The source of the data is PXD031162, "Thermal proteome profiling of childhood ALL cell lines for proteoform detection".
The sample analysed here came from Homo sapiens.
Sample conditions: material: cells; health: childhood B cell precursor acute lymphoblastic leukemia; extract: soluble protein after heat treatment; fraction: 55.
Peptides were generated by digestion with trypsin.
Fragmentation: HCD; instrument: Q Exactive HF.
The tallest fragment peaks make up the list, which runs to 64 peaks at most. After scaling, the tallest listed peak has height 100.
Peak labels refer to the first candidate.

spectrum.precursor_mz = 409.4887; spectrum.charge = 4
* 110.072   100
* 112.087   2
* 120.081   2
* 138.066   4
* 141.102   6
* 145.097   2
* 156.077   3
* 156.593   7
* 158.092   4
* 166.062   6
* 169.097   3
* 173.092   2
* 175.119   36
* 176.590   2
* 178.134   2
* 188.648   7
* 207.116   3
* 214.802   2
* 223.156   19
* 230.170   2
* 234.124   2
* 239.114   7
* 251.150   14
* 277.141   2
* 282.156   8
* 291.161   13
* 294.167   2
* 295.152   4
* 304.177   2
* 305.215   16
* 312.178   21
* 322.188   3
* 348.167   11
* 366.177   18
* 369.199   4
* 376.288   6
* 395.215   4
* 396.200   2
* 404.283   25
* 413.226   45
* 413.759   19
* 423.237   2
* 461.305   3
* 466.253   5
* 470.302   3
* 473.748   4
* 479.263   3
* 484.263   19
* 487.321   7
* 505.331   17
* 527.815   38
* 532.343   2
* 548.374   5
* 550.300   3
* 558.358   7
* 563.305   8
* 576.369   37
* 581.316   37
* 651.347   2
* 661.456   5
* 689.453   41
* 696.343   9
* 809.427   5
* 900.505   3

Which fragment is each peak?
175.119	y1 +R
312.178	y2 +H
156.593	y2^2
413.226	y3 +T
207.116	y3^2
484.263	y4 +A
581.316	y5 +P
291.161	y5^2
696.343	y6 +D
809.427	y7 +I
473.748	y8^2 +H
404.283	b1 +[+304.2071]-V
505.331	b2 +T
576.369	b3 +A
689.453	b4 +I
413.759	b5^2 +H
470.302	b6^2 +I
527.815	b7^2 +D
158.092	y1-NH3
294.167	y2-H2O
295.152	y2-NH3
395.215	y3-H2O
396.200	y3-NH3
466.253	y4-H2O
234.124	y4-NH3^2
563.305	y5-H2O
282.156	y5-H2O^2
487.321	b2-H2O
558.358	b3-H2O
376.288	a1
548.374	a3
661.456	a4
141.102	internal-PA-CO
145.097	internal-TA-CO
169.097	internal-PA
173.092	internal-TA
223.156	internal-IH-CO
239.114	internal-TH
251.150	internal-IH
322.188	internal-AIH
366.177	internal-HID
423.237	internal-TAIH
479.263	internal-IHID
110.072	H immonium
112.087	R-NH3 immonium
305.215	whole tag

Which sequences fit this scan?
[+304.2071]-VTAIHIDPATHR
Posterior probability: 0.99
Runners-up: none close